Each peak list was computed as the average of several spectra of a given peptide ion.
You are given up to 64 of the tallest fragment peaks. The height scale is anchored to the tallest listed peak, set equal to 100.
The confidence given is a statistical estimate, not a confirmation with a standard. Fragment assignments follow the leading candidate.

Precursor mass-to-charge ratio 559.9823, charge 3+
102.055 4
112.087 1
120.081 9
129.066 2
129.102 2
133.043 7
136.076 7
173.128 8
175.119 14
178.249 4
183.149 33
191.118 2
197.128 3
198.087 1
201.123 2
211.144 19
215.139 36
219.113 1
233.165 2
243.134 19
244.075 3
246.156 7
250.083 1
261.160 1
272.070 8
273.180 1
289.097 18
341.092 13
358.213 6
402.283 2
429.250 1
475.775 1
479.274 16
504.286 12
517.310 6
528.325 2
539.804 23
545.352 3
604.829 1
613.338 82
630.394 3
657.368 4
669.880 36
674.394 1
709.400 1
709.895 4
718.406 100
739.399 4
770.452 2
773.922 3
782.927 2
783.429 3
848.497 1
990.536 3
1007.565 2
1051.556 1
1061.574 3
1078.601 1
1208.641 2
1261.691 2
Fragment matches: 102.055 is imm E | 112.087 is imm R-NH3 | 120.081 is imm F | 129.066 is AG internal | 136.076 is imm Y | 175.119 is y1 | 183.149 is PL-CO internal | 191.118 is FA-CO internal | 211.144 is PL internal | 215.139 is a2 | 219.113 is FA internal | 233.165 is LF-CO internal | 243.134 is b2 | 261.160 is LF internal | 273.180 is y4^2 | 358.213 is PLF internal | 429.250 is PLFA internal | 475.775 is y7^2 | 479.274 is y12^3 | 504.286 is y8^2 | 528.325 is y4-NH3 | 539.804 is y9^2 | 545.352 is y4 | 604.829 is y10-NH3^2 | 613.338 is y10^2 | 657.368 is y5-NH3 | 669.880 is y11^2 | 674.394 is y5 | 709.400 is y12-H2O^2 | 709.895 is y12-NH3^2 | 718.406 is y12^2 | 770.452 is y6-NH3 | 773.922 is y13-H2O^2 | 782.927 is y13^2 | 783.429 is y13^2 iso1 | 990.536 is y8-NH3 | 1007.565 is y8 | 1061.574 is y9-NH3 | 1078.601 is y9 | 1208.641 is y10-NH3
Interpretation: LEPLFAGYIETLRR, probability 0.99
PTMs: none
Molecular formula: C78H124N20O21
Theoretical neutral mass: 1676.9250 Da
Matched intensity: 83%
Cleavages seen: 10 of 13
Protein match: Keratin, type II cuticular Hb3 (KRT83, P78385)
Protein positions: 156-169
Species: Homo sapiens

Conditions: Species of origin: Homo sapiens. Fragmentation | HCD.